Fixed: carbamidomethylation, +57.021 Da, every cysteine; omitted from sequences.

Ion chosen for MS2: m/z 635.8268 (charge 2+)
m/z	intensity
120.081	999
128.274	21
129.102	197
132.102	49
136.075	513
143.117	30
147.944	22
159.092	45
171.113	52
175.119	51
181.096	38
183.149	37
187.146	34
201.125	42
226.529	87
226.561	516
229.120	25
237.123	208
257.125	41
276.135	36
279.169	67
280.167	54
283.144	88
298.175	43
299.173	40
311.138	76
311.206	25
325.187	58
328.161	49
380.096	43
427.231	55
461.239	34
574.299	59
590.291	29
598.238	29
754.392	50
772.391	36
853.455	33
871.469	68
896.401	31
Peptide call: VAQQFPTVYFA
Estimated confidence: firm, 99%
Modified residues: none
Calculated mass: 1269.6394 Da
Error: -0.3 ppm
Bond coverage: 7 of 10
Source protein: BMP family ABC transporter substrate-binding protein (CBS1_08005, A0ABX5QT34)
Protein's organism: Fervidobacterium changbaicum
Measured neutral mass: 1269.639 Da
Order not shown by the fragments: V1-A2, P6-T7, F10-A11
Annotation: Imm-F 120.081 | Imm-Y 136.075 | y_2+ 237.123 | YF-CO internal 283.144 | YF internal 311.138 | b_8+ 871.469 | b_5+ 574.299 | b_4+ 427.231 | PTV-H2O internal 280.167 | b_2+ 171.113 | b_7-H2O+ 754.392 | AQQ internal 328.161 | PTV internal 298.175 | TV internal 201.125 | QQ internal 257.125 | b_3+ 299.173 | QF internal 276.135 | b_7+ 772.391 | PTVY internal 461.239 | b_8-H2O+ 853.455 | a_2+ 143.117

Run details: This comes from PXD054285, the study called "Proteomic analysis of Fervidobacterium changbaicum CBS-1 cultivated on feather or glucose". Sample origin: Fervidobacterium changbaicum. Sample conditions: strain: CBS-1; genome: CP026721. Digestion protease: trypsin. Measurements were performed with Orbitrap Exploris 480 as the instrument.